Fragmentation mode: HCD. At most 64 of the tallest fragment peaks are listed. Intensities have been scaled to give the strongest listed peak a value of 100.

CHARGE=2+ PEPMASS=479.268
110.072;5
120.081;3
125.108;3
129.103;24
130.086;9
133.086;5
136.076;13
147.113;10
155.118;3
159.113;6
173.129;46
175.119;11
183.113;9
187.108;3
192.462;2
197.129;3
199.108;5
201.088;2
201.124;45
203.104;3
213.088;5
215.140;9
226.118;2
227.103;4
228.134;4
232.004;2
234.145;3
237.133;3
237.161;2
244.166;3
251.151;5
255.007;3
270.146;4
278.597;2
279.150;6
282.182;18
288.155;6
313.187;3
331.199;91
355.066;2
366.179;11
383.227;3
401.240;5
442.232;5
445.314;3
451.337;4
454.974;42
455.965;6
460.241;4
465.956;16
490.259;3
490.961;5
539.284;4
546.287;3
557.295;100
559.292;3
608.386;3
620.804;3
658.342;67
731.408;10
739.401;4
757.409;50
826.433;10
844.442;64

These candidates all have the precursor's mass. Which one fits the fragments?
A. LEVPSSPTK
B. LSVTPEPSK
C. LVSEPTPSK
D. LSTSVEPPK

B - LSVTPEPSK.

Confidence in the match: 99%
Identified fragments: 147.113 y1 +K; 234.145 y2 +S; 331.199 y3 +P; 460.241 y4 +E; 557.295 y5 +P; 279.150 y5 2+; 658.342 y6 +T; 757.409 y7 +V; 844.442 y8 +S; 201.124 b2 +LS; 401.240 b4 +VT; 129.103 y1-H2O; 130.086 y1-NH3; 313.187 y3-H2O; 442.232 y4-H2O; 539.284 y5-H2O; 270.146 y5-H2O 2+; 739.401 y7-H2O; 826.433 y8-H2O; 183.113 b2-H2O; 282.182 b3-H2O; 383.227 b4-H2O; 173.129 a2; 159.113 internal SV-CO; 187.108 internal SV; 199.108 internal TP; 227.103 internal PE; 288.155 internal SVT